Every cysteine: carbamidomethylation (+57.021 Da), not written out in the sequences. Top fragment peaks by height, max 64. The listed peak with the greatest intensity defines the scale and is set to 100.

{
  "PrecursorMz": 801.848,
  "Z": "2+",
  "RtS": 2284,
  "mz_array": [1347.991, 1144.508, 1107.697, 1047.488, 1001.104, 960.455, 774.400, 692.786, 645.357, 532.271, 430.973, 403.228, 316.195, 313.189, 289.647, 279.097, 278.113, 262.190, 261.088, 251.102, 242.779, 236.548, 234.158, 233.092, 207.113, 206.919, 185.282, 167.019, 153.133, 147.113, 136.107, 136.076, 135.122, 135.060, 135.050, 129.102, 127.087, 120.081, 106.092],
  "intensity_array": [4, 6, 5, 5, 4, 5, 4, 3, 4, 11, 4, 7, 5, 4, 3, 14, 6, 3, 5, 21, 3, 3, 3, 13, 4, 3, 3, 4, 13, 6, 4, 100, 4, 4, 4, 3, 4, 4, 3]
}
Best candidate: YDYNSGEELESYK(+6.02) [near certain, 99%]
Molecular formula: C64[13C]6H97N15O28; Theoretical neutral mass: 1601.6829 Da; Intensity explained: 69%; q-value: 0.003; Precursor neutral mass: 1601.681 Da
Interpreted peaks:
  135.122 y1-H2O
  136.076 Imm-Y
  136.107 y1-NH3
  153.133 y1
  251.102 a2
  261.088 b2-H2O
  278.113 internal-YN
  279.097 b2
  316.195 y2
  403.228 y3
  532.271 y4
  645.357 y5
  774.400 y6
  960.455 y8
  1047.488 y9
  1144.508 y10-NH3

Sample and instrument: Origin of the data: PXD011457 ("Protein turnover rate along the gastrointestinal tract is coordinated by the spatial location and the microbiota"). Sample source (organism): Mus musculus. Recorded for this sample: treatment: germ-free. The protease here was trypsin. For these spectra the fragmentation method was HCD.